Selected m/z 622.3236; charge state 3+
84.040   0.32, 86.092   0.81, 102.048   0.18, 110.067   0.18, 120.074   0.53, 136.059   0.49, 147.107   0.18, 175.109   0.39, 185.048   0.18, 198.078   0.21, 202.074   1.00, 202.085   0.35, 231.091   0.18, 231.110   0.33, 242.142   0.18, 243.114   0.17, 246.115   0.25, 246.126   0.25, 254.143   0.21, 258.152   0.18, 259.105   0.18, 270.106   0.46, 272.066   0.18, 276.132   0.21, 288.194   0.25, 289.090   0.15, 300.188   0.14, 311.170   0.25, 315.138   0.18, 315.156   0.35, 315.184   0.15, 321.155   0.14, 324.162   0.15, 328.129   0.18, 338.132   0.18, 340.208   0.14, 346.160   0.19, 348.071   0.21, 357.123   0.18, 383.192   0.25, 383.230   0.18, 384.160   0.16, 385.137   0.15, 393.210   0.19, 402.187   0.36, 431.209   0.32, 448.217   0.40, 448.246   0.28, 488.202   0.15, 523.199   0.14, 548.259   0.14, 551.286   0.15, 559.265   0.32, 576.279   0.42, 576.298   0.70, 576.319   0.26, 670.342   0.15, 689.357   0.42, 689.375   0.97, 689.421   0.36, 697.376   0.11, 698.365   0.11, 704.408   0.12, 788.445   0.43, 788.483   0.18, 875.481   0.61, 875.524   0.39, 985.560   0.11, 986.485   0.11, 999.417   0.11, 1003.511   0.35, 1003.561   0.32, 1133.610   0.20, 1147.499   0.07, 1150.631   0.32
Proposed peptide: SNILGTEFQSVLQC[Carbamidomethyl]IR
Match confidence: 90%
Alternatives: none
PTMs: carbamidomethylation on C14
Molecular formula: C80H133N23O26S
Monoisotopic mass: 1863.9513 Da
Matched intensity: 18%
Backbone bonds with an ion: 5 of 15
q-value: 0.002
Protein: Lactate utilization protein B (lutB, O07021)
Protein positions: 300-315
Taxon: Bacillus subtilis
Neutral mass: 1863.949 Da
Residues whose order the peaks leave open: S1-N2, I3-Q9, Q13-R16
Interpreted peaks: 202.085 (b2), 431.209 (y3-NH3), 559.265 (y4-NH3), 576.298 (y4), 689.375 (y5), 788.445 (y6), 875.481 (y7)

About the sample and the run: Sample source (organism): Bacillus subtilis. Bacterial protein digestion, phosphopeptide enrichment, LC-MS/MS on a TripleTOF 5600. Digestion: trypsin. The instrument used was TripleTOF 5600.